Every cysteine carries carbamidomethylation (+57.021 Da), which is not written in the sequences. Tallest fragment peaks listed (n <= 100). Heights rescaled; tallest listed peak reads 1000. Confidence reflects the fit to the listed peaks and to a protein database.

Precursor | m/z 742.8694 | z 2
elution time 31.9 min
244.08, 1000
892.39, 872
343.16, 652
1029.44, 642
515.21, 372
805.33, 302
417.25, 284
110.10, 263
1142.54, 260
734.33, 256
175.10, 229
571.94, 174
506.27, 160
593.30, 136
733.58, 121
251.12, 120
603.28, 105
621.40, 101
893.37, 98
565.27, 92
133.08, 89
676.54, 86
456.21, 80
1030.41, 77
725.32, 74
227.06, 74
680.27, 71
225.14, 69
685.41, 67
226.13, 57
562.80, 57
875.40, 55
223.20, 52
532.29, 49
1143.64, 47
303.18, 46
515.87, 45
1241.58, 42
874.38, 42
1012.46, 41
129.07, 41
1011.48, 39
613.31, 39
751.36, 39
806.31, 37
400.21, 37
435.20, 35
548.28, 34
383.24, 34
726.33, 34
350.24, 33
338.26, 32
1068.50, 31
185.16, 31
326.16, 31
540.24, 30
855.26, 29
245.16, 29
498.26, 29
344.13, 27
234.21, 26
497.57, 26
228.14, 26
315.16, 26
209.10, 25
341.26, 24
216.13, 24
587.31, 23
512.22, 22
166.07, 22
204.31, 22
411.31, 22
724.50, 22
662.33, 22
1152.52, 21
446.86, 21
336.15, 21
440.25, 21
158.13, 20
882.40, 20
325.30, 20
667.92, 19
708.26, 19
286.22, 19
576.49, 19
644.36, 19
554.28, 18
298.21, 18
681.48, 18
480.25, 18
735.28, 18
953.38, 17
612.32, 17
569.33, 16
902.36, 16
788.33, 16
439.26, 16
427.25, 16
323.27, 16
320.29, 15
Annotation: 110.10 imm. H; 175.10 y1; 216.13 a2; 227.06 b2-17; 244.08 b2; 303.18 y2; 315.16 a3; 326.16 b3-17; 343.16 b3; 400.21 y3-17; 417.25 y3; 456.21 b4; 506.27 y9-18^2; 515.21 y9^2 or y4-17; 532.29 y4; 565.27 a5; 571.94 y10^2; 593.30 b5; 603.28 y5; 621.40 y11^2; 662.33 b6-18; 676.54 y12-18^2; 680.27 b6; 685.41 y12^2; 733.58 parent-18^2; 751.36 b7; 805.33 y7; 806.31 y7 M+1; 874.38 y8-18; 875.40 y8-17; 882.40 b8; 892.39 y8; 893.37 y8 M+1; 953.38 b9; 1011.48 y9-18; 1012.46 y9-17; 1029.44 y9; 1030.41 y9 M+1; 1068.50 b10; 1142.54 y10; 1143.64 y10 M+1; 1241.58 y11
Best candidate: DQVLHSAMADNKR (99%)
Theoretical neutral mass: 1483.7202 Da
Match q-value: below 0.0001
Order taken from the database: none

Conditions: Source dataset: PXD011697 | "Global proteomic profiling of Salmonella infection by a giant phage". Biological source: Salmonella phage SPN3US. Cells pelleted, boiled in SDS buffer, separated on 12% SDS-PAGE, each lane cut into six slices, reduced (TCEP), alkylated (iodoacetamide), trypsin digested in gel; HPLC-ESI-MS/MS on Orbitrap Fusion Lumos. Sample details: material: cells; medium: M9CA medium with glucose. Digestion protease: trypsin. Data acquired on Orbitrap Fusion Lumos. Fragment masses are of low resolution, good to about 0.5 m/z.